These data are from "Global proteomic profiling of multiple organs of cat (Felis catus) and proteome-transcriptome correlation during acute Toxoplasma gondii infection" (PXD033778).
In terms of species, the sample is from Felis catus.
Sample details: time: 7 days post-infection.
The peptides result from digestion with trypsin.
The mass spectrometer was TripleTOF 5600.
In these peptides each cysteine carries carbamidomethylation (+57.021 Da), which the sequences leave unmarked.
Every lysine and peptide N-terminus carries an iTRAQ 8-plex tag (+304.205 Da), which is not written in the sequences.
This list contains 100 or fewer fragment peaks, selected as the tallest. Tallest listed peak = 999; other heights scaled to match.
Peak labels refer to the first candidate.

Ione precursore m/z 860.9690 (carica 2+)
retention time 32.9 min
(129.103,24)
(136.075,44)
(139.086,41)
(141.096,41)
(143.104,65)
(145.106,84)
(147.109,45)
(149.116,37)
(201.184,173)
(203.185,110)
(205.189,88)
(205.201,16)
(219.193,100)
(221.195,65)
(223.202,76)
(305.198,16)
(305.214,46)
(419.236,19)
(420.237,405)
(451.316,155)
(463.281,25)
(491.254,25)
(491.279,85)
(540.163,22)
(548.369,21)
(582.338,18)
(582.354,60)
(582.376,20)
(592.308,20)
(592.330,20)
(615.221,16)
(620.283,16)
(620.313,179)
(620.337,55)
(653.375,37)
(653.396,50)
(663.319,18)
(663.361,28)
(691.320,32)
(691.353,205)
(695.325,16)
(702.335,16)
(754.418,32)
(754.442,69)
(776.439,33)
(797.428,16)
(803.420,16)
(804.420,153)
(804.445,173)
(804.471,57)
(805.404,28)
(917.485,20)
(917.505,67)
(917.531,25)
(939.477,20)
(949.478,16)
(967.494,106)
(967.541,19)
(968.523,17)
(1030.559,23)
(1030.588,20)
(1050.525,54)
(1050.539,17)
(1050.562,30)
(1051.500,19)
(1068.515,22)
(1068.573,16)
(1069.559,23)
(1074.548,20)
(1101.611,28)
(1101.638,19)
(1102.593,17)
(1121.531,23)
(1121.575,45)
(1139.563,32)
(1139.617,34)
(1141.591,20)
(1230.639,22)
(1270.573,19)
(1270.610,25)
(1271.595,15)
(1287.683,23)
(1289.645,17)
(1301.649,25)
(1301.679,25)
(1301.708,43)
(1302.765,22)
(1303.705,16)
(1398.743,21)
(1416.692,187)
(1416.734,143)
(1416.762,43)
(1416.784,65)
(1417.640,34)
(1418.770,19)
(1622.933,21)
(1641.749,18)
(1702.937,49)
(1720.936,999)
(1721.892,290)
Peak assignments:
- 1720.936: parent
- 420.237: b1
- 691.353: b4
- 620.313: b3
- 804.445: b5
- 451.316: y1
- 967.494: b6
- 491.279: b2
- 754.442: y4
- 917.505: y5
- 582.354: y2
- 653.396: y3
- 305.214: whole tag
- 1121.575: b8-H2O
- 136.075: Y immonium
- 1301.708: y9
- 776.439: a5
- 663.361: a4
- 463.281: a2
- 1270.610: b9
- 1030.588: y6
- 592.330: a3
- 1101.638: y7
- 1050.539: b7-H2O
- 949.478: b6-H2O
Candidates, best first:
1. DAEALYTAMK: secure, 99%
PTMs: only the fixed ones
Calculated mass: 1719.9327 Da
Precursor error: -5.4 ppm
Backbone bonds with an ion: 9 of 9
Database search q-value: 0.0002
Protein: Annexin (ANXA6, A0ABI7Y8N5)
Protein positions: 92-101
Taxon: Felis catus
Measured neutral mass: 1719.923 Da
Order taken from the database: none